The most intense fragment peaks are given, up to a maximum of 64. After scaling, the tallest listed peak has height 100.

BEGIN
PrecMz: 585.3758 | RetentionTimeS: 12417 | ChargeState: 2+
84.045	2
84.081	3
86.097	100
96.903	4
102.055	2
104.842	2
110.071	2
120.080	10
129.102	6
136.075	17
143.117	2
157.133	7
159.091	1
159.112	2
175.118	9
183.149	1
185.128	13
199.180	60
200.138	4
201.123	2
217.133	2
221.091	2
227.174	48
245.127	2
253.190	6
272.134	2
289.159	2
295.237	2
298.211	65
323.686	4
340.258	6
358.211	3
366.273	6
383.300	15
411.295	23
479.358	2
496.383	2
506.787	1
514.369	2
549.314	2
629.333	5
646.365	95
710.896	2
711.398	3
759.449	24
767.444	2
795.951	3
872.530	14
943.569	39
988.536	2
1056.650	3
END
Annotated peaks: 175.12 (y_1); 289.16 (y_2); 549.31 (y_4); 646.37 (y_5); 323.69 (y_5++); 759.45 (y_6); 872.53 (y_7); 943.57 (y_8); 1056.65 (y_9); 227.17 (b_2); 298.21 (b_3); 411.30 (b_4); 272.13 (y_2-NH3); 629.33 (y_5-NH3); 199.18 (a_2); 383.30 (a_4); 157.13 (LA-CO internal); 185.13 (LA internal); 217.13 (PF-CO internal); 245.13 (PF internal); 358.21 (LPF internal); 86.10 (L/I immonium); 120.08 (F immonium)
Top hit: ILALLPFLNR
P(correct): 0.99
Modified residues: none
Calculated mass: 1168.7332 Da
Explained intensity: 86%
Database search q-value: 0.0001
Neutral mass: 1168.737 Da

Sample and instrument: Cell pellets lysed in SDT buffer with bead beating and heating; FASP tryptic digestion; nanoLC on 50 cm PepMap C18 column, 260 min gradient, Q Exactive Plus Orbitrap; 13C/12C of peptides by Calis-p. Experimental condition: organism: cyanobacterial consortium (Candidatus Phormidium alkaliphilum with heterotrophic bacteria); material: cell pellet; treatment: 13C-bicarbonate (2% 13C); setting: stirred photobioreactor, 16:8 h light:dark. Digestion enzyme: trypsin. Fragmentation | HCD.